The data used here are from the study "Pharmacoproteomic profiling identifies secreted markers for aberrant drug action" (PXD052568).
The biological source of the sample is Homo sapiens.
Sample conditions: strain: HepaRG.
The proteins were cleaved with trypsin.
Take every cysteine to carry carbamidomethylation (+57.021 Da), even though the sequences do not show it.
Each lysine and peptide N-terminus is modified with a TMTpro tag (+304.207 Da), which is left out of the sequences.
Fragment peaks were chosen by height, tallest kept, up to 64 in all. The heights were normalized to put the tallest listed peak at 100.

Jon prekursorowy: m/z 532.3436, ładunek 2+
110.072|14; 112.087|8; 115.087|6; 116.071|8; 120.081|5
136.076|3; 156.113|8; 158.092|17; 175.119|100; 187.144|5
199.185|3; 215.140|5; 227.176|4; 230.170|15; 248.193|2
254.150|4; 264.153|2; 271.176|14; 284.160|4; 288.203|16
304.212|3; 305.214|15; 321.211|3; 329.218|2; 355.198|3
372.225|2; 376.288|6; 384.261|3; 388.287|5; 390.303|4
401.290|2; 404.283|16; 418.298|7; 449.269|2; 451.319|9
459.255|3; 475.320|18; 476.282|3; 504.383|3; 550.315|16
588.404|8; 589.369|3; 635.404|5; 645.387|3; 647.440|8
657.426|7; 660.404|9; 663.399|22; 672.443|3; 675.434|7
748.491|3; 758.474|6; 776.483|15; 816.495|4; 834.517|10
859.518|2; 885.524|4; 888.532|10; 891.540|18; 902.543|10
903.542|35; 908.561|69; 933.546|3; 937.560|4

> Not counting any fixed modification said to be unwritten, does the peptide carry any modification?
The answer is no.

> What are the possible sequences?
VALSTLR, probability 99%

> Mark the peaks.
imm. R-NH3 (112.087), y1-NH3+ (158.092), y1+ (175.119), y2-NH3+ (271.176), y2+ (288.203), whole tag (305.214), y3-NH3+ (372.225), a1+ (376.288), b1+ (404.283), y4-NH3+ (459.255), b2+ (475.320), y4+ (476.282), b3+ (588.404), y5+ (589.369), a4+ (647.440), b4-H2O+ (657.426), y6+ (660.404), b4+ (675.434), a5+ (748.491), b5-H2O+ (758.474), b5+ (776.483)